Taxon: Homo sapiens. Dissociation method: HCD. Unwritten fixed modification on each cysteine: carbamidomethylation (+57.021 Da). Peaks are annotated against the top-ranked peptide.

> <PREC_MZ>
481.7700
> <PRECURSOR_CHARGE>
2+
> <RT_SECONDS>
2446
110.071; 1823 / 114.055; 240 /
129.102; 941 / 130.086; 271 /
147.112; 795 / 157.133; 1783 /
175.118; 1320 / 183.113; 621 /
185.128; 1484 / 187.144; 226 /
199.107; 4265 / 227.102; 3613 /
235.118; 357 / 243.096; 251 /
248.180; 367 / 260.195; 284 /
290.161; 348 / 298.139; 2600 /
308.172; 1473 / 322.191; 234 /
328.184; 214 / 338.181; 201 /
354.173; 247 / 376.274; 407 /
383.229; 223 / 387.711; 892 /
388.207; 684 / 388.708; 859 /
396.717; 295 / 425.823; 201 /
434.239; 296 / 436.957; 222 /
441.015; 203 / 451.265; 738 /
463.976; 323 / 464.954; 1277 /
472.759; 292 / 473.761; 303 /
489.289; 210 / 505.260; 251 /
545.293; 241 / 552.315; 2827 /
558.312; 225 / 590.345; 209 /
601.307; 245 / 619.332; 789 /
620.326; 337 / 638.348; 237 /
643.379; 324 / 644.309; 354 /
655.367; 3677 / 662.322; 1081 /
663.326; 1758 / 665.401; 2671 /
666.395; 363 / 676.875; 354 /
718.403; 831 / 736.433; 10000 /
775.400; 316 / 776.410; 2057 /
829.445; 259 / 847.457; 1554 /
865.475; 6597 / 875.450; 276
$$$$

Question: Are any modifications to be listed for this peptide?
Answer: None to report.

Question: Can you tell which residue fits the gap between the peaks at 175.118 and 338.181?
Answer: Peak-to-peak difference 163.063; matches tyrosine (Y), residue mass 163.063.

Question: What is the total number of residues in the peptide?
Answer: Residues: 8.

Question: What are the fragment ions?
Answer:
175.118 → y1
338.181 → y2
451.265 → y3
552.315 → y4
665.401 → y5
736.433 → y6
865.475 → y7
227.102 → b2
298.139 → b3
434.239 → y3-NH3
847.457 → y7-H2O
199.107 → a2
472.759 → p-H2O++
157.133 → internal AL-CO
185.128 → internal AL

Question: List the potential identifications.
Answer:
- PEALTLYR (0.99)

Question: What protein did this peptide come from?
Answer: Vacuolar protein sorting-associated protein 18 homolog (VPS18, Q9P253), residues 510 to 517.